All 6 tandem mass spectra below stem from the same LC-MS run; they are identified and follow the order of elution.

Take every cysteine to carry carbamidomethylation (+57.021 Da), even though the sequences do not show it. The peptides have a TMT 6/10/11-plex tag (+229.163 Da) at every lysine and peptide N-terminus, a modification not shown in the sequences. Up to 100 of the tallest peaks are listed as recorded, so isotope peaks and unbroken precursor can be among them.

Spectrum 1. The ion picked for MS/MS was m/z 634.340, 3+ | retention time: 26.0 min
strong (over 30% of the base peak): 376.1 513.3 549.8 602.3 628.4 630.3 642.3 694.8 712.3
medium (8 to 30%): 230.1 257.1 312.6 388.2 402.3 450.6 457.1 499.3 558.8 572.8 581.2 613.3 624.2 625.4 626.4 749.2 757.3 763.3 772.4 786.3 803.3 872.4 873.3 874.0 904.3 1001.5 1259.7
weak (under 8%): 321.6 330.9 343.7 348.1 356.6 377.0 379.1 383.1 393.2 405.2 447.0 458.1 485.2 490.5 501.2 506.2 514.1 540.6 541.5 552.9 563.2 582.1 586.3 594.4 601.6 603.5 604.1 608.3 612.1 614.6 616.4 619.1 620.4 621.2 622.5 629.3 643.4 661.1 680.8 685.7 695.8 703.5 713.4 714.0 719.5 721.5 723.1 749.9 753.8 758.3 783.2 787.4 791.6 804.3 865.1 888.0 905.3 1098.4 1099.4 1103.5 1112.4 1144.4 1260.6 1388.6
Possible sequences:
1. RVTGCPPFDEHK (high)
Modifications: only the fixed ones; Cleavages seen: 9 of 11; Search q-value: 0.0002; Species: Homo sapiens
Assigned peaks:
ion	m/z
y1	376.1
y2	513.3
y2^2+	257.1
y3	642.3
y4	757.3
y5	904.3
y6	1001.5
y6^2+	501.2
y7	1098.4
y7^2+	549.8
b2	485.2
b3	586.3
b5	803.3
b5^2+	402.3
b6^2+	450.6
b7^2+	499.3
b8	1144.4
b8^2+	572.8
b9	1259.7
b10	1388.6
b10^2+	694.8
b11^2+	763.3
y3-18	624.2
b5-17	786.3
b9^2+ or y8^2+	630.3
precursor-18^3+	628.4
y1 13C	377.0
y2 13C	514.1
b5-17 13C	787.4
b5 13C	804.3
y5 13C	905.3
y7 13C	1099.4
b9 13C	1260.6

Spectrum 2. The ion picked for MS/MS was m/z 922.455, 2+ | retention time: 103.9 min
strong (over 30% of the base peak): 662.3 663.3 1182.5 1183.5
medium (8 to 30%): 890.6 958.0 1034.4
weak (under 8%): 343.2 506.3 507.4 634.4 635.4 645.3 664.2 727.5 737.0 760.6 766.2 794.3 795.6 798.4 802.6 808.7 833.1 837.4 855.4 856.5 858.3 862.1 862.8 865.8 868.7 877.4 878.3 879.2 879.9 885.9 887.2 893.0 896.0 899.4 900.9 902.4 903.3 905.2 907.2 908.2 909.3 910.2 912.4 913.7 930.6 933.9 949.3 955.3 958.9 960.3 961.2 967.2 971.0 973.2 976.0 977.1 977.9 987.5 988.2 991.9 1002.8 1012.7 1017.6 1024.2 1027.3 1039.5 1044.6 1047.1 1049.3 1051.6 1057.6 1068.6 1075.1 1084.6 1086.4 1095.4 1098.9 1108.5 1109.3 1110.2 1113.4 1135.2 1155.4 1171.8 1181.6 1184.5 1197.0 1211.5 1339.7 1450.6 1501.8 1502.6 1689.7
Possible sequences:
1. LYGACLCDPGLYGR (fairly high)
Modifications: only the fixed ones; Cleavages seen: 4 of 13; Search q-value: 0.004; Species: Homo sapiens
Assigned peaks:
ion	m/z
y6	662.3
b1	343.2
b2	506.3
b4	634.4
b8	1182.5
y6-17	645.3
b6-17	890.6

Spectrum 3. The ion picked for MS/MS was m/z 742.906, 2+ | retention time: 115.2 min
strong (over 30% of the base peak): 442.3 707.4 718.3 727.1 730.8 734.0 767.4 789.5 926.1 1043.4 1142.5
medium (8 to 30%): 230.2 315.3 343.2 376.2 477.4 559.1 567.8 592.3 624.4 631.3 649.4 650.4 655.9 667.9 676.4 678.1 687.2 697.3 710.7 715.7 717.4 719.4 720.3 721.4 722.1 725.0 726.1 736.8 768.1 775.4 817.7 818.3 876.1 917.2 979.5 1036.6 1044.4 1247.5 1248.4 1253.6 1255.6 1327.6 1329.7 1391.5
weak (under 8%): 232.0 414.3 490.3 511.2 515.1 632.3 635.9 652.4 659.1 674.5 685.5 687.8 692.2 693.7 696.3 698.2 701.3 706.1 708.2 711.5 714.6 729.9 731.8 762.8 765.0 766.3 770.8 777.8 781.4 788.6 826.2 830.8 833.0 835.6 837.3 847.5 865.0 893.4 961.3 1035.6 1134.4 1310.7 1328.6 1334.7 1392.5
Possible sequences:
1. IVPLDWNGEGR (high)
Modifications: only the fixed ones; Cleavages seen: 6 of 10; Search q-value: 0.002; Species: Homo sapiens
Assigned peaks:
ion	m/z
y2	232.0
y6	718.3
y9	1043.4
y10	1142.5
b1	343.2
b2	442.3
b4	652.4
b5	767.4
b9	1253.6
b10	1310.7
y5-17	515.1
y6-17	701.3
a1	315.3
a2	414.3
a4	624.4
precursor-18^2+	734.0
y6 13C	719.4
y9 13C	1044.4

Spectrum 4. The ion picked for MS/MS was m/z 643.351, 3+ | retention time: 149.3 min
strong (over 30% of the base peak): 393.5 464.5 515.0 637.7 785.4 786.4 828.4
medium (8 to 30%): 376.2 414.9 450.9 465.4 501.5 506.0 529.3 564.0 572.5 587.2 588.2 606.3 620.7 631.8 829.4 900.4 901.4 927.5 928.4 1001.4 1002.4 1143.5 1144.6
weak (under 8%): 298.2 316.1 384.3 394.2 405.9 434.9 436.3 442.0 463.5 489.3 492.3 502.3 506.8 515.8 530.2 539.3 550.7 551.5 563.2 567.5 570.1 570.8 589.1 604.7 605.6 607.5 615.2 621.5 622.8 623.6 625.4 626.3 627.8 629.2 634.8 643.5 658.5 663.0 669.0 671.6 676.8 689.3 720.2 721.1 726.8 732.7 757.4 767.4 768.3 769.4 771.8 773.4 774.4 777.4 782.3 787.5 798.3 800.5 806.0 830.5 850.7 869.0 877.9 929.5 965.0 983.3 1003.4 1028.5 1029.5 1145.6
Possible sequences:
1. LGELWVTDPTPDSLR (fairly high)
Modifications: only the fixed ones; Cleavages seen: 7 of 14; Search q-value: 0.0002; Species: Homo sapiens
Assigned peaks:
ion	m/z
y5	587.2
y7	785.4
y7^2+	393.5
y8	900.4
y8^2+	450.9
y9	1001.4
y9^2+	501.5
y10^2+	550.7
b3	529.3
b5	828.4
b5^2+	414.9
b6	927.5
b6^2+	464.5
b7	1028.5
b7^2+	515.0
b8	1143.5
b8^2+	572.5
b9^2+	620.7
b7-18^2+	506.0
precursor-18^3+	637.7
b3 13C	530.2
b6 13C	928.4
b7 13C	1029.5

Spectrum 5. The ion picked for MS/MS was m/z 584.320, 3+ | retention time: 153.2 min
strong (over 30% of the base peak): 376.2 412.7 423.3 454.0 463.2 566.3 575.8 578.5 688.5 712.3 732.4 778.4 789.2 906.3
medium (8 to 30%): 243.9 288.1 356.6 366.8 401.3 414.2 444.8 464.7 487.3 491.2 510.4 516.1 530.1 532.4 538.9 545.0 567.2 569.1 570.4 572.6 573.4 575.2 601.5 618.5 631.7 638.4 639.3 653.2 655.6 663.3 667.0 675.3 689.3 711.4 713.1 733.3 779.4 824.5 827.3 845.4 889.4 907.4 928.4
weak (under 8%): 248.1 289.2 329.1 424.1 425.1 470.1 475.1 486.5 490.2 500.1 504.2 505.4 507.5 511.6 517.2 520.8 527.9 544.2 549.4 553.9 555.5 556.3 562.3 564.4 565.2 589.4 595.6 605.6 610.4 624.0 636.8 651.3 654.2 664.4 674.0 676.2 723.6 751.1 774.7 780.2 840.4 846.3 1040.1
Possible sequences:
1. ASSSLGLQDFDLLR (high)
Modifications: only the fixed ones; Cleavages seen: 11 of 13; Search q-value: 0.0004; Species: Homo sapiens
Assigned peaks:
ion	m/z
y2	288.1
y3	401.3
y5	663.3
y6	778.4
y7	906.3
y7^2+	454.0
y8^2+	510.4
y9^2+	538.9
b3	475.1
b4	562.3
b5	675.3
b7	845.4
b7^2+	423.3
b8^2+	487.3
b9^2+	545.0
b10^2+	618.5
b13^2+	789.2
b4-18	544.2
b7-18^2+	414.2
b11-18^2+	667.0
b6 or b12^2+	732.4
precursor-18^3+	578.5
y5 13C	664.4
b5 13C	676.2
y6 13C	779.4
b7 13C	846.3
y7 13C	907.4

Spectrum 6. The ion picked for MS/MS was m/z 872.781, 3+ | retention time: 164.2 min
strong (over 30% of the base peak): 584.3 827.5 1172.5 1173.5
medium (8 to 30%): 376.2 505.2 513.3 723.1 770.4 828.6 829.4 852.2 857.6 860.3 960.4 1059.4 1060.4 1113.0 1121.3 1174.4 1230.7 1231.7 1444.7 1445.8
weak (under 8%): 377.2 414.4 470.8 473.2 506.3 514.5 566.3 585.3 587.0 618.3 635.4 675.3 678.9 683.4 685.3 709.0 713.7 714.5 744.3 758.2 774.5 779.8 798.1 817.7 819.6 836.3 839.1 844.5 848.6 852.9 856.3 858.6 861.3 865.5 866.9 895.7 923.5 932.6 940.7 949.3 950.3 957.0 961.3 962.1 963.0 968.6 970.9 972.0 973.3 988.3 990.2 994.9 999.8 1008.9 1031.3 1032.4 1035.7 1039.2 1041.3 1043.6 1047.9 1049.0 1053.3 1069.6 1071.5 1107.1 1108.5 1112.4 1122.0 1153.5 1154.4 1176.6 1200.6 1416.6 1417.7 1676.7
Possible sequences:
1. YYECDVLPFMEIGSVAHK (high)
Modifications: only the fixed ones; Cleavages seen: 14 of 17; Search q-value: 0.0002; Species: Homo sapiens
Assigned peaks:
ion	m/z
y1	376.2
y2	513.3
y3	584.3
y4	683.4
y5	770.4
y6	827.5
y8	1069.6
y9	1200.6
y11	1444.7
y11^2+	723.1
y17^2+	1113.0
b3	685.3
b5	960.4
b6	1059.4
b7	1172.5
b9	1416.6
b11	1676.7
b17^2+	1121.3
y3-18	566.3
y7-17	923.5
y1 13C	377.2
y2 13C	514.5
y3 13C	585.3
y6 13C	828.6
b5 13C	961.3
b6 13C	1060.4
b7 13C	1173.5
b9 13C	1417.7
y11 13C	1445.8

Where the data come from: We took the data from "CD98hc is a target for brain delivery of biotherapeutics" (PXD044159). Organism: Homo sapiens. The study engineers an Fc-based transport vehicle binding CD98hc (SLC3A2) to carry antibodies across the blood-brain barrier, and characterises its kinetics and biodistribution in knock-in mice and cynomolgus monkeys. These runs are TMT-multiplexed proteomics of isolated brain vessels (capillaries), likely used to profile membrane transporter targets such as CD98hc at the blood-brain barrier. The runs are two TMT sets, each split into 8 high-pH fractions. Brain capillaries lysed in DDM buffer, sonicated, reduced/alkylated, TCA-precipitated, LysC/trypsin digested, TMT 10-plex labelled, pooled, high-pH reversed-phase fractionated into 8 fractions; LC-MS2/MS3 on Orbitrap Fusion. Digestion of the proteins employed trypsin. Run on Orbitrap Fusion, fragmented with CID. Fragments were measured at unit resolution, so match them within 0.5 m/z.